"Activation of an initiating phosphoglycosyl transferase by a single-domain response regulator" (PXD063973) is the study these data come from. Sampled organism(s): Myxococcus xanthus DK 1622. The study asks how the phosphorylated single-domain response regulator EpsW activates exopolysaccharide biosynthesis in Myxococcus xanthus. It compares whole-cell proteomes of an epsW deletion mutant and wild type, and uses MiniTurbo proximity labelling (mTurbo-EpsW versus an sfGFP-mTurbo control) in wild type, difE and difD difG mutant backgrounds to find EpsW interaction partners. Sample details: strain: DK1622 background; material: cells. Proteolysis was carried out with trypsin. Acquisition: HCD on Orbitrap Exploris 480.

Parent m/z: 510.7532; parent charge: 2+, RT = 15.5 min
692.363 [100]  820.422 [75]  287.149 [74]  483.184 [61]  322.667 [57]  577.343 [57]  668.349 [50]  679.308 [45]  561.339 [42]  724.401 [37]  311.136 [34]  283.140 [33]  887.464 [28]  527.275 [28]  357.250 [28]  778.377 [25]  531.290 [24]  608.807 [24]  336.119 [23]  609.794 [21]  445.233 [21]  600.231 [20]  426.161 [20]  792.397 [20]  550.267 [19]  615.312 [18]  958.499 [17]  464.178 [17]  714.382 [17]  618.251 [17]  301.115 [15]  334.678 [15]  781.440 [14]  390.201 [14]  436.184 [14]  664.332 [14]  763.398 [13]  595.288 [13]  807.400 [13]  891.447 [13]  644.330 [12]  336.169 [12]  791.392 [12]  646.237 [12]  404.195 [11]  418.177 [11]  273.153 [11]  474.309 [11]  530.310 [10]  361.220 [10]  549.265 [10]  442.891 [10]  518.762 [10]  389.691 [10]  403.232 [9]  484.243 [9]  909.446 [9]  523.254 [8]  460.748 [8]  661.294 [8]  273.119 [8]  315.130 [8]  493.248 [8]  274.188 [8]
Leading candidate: EAGADGYIPK
Probability: 99%
Close rivals: none close
Modifications: none | Monoisotopic mass: 1019.4924 Da | Error: -0.5 ppm | Intensity explained: 26% | Cleavages seen: 4 of 9 | Protein match: Response regulator FrzZ (frzZ, Q1D4V4) | Organism: Myxococcus xanthus
Peaks accounted for:
357.250: y3
692.363: y6
763.398: y7
820.422: y8
311.136: b4-H2O
426.161: b5-H2O
483.184: b6-H2O
301.115: GADG internal
315.130: AGAD internal
336.119: DGY internal